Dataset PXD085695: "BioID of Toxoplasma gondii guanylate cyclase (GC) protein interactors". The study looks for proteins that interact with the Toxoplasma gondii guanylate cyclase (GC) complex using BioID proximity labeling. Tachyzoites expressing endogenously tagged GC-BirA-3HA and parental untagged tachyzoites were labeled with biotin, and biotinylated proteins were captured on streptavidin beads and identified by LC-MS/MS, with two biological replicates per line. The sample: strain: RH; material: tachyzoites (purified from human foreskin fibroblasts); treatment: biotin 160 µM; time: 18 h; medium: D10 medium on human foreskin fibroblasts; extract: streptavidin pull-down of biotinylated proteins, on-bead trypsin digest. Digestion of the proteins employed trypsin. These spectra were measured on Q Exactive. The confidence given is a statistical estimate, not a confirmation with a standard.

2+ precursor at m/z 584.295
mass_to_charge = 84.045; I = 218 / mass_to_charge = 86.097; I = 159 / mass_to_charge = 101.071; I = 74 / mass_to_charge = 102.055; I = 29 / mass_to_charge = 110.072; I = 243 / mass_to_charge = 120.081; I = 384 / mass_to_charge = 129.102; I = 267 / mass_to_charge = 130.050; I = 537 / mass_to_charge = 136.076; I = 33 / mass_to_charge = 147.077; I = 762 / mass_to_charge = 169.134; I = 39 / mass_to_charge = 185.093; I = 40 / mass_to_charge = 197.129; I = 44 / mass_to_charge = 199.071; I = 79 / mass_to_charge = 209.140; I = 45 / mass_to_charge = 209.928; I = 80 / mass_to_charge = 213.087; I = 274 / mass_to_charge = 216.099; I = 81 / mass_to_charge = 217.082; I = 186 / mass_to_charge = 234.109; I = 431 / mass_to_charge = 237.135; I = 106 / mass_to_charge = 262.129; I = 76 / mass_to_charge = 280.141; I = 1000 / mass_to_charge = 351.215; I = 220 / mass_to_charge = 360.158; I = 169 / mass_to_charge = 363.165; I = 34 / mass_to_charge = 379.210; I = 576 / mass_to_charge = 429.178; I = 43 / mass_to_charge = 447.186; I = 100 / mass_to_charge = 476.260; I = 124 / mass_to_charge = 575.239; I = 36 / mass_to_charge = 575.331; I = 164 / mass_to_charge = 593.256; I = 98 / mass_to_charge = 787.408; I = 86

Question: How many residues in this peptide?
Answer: A total of 11 residues.

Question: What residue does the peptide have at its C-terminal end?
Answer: Q, that is, glutamine.

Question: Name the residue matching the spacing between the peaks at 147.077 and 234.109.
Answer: They sit 87.032 apart, and that matches serine (S) (residue mass 87.032).

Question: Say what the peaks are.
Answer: y1 147.077; y2 234.109; y5 593.256; b3 280.141; b4 379.210; b5 476.260; b6 575.331; b8 787.408; y1-NH3 130.050; y2-H2O 216.099; y2-NH3 217.082; y3-H2O 363.165; b3-H2O 262.129; a4 351.215; internal VP-CO 169.134; internal PD-CO 185.093; internal VP 197.129; internal HV-CO 209.140; internal PD 213.087; internal HV 237.135; internal PDF 360.158; internal PDFS 447.186; Imm-Q-NH3 84.045; Imm-Q 101.071; Imm-H 110.072; Imm-F 120.081

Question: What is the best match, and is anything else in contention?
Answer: AAHVPVPDFSQ
How sure: near certain, 99%

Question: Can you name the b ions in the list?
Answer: b3, b4, b5, b6 and b8.

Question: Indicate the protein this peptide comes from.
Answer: Dense granule protein 2 (GRA2, P13404), residues 175 to 185 (not unique: other genes encoding it, 1).

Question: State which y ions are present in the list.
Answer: y1, y2 and y5.

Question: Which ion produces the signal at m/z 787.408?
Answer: m/z 787.408, ion b8, the first 8 residues (AAHVPVPD), charge 1+.